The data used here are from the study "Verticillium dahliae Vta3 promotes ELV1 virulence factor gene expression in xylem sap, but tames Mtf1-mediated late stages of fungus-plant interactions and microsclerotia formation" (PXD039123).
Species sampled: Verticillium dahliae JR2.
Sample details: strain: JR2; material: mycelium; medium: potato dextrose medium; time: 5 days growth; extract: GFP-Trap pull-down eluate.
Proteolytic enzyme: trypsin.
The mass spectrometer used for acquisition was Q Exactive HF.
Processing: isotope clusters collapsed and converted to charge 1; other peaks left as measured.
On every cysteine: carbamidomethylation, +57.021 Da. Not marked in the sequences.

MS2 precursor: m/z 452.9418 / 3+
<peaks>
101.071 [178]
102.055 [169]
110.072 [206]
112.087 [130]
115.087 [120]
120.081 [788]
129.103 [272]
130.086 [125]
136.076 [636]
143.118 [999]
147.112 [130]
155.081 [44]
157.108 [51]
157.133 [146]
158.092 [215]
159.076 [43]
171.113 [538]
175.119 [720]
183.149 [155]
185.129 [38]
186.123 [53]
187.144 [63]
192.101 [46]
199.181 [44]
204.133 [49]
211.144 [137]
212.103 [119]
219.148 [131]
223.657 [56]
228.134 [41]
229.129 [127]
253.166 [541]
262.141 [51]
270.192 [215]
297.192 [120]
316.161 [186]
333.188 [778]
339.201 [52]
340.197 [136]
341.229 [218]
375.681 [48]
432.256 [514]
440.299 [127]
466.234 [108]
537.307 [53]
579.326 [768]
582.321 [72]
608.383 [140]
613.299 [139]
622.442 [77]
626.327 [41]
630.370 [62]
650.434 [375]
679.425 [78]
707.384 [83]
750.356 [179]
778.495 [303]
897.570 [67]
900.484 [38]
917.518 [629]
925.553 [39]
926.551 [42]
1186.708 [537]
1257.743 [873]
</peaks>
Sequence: VALRPLQFVSAR (99%)
PTMs: none; Molecular formula: C62H105N19O15; Precursor mass error: -0.1 ppm; Share of listed intensity explained: 71%; Bond coverage: 8 of 11; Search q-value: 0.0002; Protein match: 40S ribosomal protein S7 (BJF96_g3315, A0A2J8D313); Position in protein: 40-51; Species: Verticillium dahliae; Observed mass: 1355.804 Da; Order not fixed by the main ion series: L3-R4, P5-L6, S10-A11
Matched peaks:
101.071	Imm-Q
112.087	Imm-R-NH3
120.081	Imm-F
143.118	a2
157.108	y1-H2O
157.133	int. AL-CO
158.092	y1-NH3
159.076	int. SA
171.113	b2
175.119	y1
183.149	int. PL-CO
185.129	int. AL
211.144	int. PL
229.129	y2-NH3
270.192	int. LR
316.161	y3-NH3
333.188	y3
339.201	int. PLQ
341.229	int. ALR
432.256	y4
440.299	b4
579.326	y5
622.442	a6
650.434	b6
707.384	y6
778.495	b7
897.570	a8
917.518	y8
925.553	b8
926.551	b8 isotope
1186.708	y10
1257.743	y11